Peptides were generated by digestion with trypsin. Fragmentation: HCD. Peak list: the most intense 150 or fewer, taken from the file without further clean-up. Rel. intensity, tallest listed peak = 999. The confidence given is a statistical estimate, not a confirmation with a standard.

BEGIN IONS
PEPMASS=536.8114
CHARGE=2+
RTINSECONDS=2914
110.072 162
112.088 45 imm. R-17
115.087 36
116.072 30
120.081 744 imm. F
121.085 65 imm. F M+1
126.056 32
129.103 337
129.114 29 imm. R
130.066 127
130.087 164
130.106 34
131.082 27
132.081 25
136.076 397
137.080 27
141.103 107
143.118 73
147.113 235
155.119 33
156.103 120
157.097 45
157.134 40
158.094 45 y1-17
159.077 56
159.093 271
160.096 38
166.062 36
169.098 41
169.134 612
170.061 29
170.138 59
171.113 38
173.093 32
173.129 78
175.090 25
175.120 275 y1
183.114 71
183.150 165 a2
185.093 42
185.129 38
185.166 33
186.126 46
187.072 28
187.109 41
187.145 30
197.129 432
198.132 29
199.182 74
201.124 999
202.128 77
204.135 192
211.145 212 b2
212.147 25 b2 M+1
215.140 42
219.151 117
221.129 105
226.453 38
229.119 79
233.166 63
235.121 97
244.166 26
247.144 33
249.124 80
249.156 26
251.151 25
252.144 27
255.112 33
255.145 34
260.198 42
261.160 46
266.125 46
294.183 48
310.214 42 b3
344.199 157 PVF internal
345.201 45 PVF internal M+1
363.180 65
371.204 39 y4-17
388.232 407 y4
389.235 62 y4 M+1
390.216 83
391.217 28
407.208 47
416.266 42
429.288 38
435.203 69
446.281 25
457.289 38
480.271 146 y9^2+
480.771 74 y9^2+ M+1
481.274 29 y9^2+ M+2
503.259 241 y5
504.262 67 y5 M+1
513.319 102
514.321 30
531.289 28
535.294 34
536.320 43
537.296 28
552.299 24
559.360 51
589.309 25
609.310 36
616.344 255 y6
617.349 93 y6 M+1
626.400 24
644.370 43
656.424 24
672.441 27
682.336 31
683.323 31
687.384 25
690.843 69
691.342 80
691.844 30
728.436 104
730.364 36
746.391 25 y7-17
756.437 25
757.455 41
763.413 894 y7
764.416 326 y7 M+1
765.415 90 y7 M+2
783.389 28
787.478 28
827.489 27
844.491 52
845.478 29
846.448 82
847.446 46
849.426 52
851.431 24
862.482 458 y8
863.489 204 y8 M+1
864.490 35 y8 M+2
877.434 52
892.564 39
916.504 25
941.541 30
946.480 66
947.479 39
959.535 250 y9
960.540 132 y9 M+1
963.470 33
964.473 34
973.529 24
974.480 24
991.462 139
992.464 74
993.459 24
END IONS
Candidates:
#1 IPVFLDGGVR (prob. 85%)
#2 LPVFLDGGVR (prob. 15%)
Mods: none; Molecular formula: C50H81N13O13; Monoisotopic mass: 1071.6077 Da; Error: +0.5 ppm; Explained intensity: 39%; Backbone bonds with an ion: 7 of 9; Neutral mass: 1071.608 Da; Order taken from the database: G7-V9